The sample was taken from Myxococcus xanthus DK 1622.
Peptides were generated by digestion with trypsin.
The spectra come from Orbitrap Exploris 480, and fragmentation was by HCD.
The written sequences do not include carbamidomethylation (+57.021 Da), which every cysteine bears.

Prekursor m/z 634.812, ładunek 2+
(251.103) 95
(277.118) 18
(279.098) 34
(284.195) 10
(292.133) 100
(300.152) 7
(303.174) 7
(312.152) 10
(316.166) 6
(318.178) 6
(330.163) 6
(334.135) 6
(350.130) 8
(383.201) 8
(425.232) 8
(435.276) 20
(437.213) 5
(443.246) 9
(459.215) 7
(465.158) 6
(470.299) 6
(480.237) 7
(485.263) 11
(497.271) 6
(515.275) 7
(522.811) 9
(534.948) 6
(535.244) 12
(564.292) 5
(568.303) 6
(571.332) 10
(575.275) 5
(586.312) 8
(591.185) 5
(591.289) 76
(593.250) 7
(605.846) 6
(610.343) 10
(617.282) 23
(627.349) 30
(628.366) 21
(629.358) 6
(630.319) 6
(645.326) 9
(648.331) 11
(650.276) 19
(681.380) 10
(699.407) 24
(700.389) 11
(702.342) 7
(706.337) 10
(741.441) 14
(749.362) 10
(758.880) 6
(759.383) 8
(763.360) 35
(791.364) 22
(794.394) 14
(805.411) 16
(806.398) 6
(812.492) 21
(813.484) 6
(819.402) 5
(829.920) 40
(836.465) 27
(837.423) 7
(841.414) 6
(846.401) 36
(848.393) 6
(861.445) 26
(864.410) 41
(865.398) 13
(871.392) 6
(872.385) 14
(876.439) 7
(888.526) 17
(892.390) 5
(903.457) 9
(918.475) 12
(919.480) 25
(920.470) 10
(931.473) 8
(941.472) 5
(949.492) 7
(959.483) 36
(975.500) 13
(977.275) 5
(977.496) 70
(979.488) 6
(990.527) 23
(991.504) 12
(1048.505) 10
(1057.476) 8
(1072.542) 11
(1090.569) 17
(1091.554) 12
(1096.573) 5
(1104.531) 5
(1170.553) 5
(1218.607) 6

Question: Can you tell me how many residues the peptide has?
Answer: A total of 11 residues.

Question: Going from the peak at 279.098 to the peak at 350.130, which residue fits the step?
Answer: Gap: 71.032 | Match: alanine (A) | Residue mass: 71.037

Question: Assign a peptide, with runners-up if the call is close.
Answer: DYAGKDLTLIC
Confidence: confident, 99%

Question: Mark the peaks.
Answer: 292.133 = y2 +IC, 919.480 = y8, 990.527 = y9 +A, 279.098 = b2 +DY, 350.130 = b3 +A, 535.244 = b5 +GK, 650.276 = b6 +D, 763.360 = b7 +L, 864.410 = b8 +T, 977.496 = b9 +L, 1090.569 = b10 +I, 568.303 = y10-H2O++, 846.401 = b8-H2O, 959.483 = b9-H2O, 480.237 = b9-H2O++, 251.103 = a2, 949.492 = a9, 312.152 = int(DLT-H2O), 330.163 = int(DLT), 443.246 = int(DLTL)

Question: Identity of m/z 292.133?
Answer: The signal at m/z 292.133 is annotated y2: the last 2 residues (IC), charge 1+.

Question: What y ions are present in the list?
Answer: y2, y8 and y9.